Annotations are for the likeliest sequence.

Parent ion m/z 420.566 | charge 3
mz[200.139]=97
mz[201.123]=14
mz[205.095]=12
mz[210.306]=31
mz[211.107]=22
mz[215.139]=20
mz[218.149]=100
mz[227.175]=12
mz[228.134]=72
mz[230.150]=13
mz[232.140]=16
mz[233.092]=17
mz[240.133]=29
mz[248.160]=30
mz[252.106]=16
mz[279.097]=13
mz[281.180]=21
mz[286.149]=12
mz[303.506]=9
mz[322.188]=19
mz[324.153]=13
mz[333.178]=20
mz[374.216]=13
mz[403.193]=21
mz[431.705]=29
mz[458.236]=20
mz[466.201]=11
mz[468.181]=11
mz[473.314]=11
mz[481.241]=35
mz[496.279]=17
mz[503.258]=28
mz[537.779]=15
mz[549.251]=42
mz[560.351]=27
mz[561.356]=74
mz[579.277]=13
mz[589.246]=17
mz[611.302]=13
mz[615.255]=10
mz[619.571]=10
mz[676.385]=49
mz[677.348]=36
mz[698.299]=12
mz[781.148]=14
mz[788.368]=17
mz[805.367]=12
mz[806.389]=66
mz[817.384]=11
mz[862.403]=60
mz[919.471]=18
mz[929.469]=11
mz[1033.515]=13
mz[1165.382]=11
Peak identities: y2 at 218.149, y3 at 333.178, y5 at 549.251, y6 at 677.348, y7 at 806.389, y8 at 919.471, y9 at 1033.515, b2 at 227.175, y2-H2O at 200.139, y2-NH3 at 201.123
Sequence: ILNIEKTDDAK
Confidence: very high
Formula: C54H94N14O20
Calculated monoisotopic mass: 1258.6769 Da
Share of listed intensity explained: 31%
Measured neutral mass: 1258.676 Da
Stretches of unproven order: T7-D8, A10-K11

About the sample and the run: The study's record names Synechococcus sp. and Picosynechococcus sp. PCC 7002. Conditions of this sample: strain: PCC 7002; material: cells; medium: A+ medium, 37 °C, continuous light; treatment: biotin-phenol 2.5 mM 30 min then H2O2 10 mM 1 min (APEX2 labelling); extract: streptavidin enrichment of biotinylated proteins, on-bead trypsin digest. Cleaved with trypsin. Measurements were performed with Q Exactive HF-X as the instrument. The software merged each recognised isotope cluster into one peak at charge 1.